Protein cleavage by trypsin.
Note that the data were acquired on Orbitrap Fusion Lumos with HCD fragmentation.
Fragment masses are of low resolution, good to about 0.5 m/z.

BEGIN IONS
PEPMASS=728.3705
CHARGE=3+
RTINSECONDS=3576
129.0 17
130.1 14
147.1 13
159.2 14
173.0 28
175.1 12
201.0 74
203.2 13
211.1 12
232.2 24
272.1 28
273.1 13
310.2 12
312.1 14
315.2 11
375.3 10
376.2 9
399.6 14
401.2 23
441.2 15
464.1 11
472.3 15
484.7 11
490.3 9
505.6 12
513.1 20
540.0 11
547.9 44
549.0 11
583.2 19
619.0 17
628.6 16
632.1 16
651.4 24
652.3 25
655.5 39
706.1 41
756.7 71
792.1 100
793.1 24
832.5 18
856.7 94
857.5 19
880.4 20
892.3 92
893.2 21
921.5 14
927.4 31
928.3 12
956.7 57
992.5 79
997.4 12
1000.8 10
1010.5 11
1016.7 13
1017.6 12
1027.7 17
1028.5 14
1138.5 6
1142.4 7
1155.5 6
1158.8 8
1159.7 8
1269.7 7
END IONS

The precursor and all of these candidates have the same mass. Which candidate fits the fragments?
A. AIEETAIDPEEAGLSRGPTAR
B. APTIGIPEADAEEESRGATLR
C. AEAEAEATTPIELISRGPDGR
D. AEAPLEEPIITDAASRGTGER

C fits best. A count of matched b and y ions gives 3 for A, 1 for B, 14 for C and 5 for D.

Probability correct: 0.99
Fragment matches: 173.0 [a2], 175.1 [y1], 201.0 [b2], 232.2 [y2], 272.1 [b3], 401.2 [b4], 472.3 [b5], 583.2 [b6-H2O], 655.5 [y12(2+)], 706.1 [y13(2+)], 756.7 [y14(2+)], 792.1 [y15(2+)], 856.7 [y16(2+)], 857.5 [y8], 892.3 [y17(2+)], 956.7 [y18(2+)]